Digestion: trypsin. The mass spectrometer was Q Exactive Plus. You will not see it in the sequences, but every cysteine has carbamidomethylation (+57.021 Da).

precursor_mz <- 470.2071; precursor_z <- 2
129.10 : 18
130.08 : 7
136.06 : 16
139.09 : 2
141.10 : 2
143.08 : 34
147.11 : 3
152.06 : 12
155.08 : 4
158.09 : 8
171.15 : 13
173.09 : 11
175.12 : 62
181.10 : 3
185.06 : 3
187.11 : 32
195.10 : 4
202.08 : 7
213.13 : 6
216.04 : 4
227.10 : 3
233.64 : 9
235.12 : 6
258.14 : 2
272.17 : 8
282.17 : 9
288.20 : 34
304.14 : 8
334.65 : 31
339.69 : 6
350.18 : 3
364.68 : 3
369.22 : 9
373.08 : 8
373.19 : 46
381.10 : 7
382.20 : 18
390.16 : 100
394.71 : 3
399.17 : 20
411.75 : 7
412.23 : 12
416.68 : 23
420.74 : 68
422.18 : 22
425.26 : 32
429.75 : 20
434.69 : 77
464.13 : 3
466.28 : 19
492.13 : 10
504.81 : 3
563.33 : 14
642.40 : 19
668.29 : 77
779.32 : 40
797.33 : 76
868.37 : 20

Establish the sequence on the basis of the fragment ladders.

Since the precursor at m/z 470.2071 has charge 2+, its neutral mass is 938.400 Da.

y series, read from the C-terminus, starting from water plus a proton (19.018):
y1 175.12: +156.10 = R
y2 288.20: +113.08 = L/I
y3 425.26: +137.06 = H
y4 668.29: +243.03 = Y(+79.97)
y5 797.33: +129.04 = E
y6 868.37: +71.04 = A
MH+ - last y ion: 71.04 = A

Answer: the peptide is AAEY(+79.97)HLR, with calculated mass 938.401 Da. Note that the steps do not separate L from I.

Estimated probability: 0.99
Peak assignments: {"b(2)": 143.08, "y(1)-NH3": 158.09, "y(1)": 175.12, "imm(Y(ph))": 216.04, "y(2)": 288.20, "y(4)²⁺": 334.65, "internal EY(+79.97)": 373.08, "internal Y(+79.97)H": 381.10, "y(5)-H2O²⁺": 390.16, "y(5)²⁺": 399.17, "y(3)": 425.26, "y(6)²⁺": 434.69, "y(4)": 668.29, "y(5)-H2O": 779.32, "y(5)": 797.33, "y(6)": 868.37}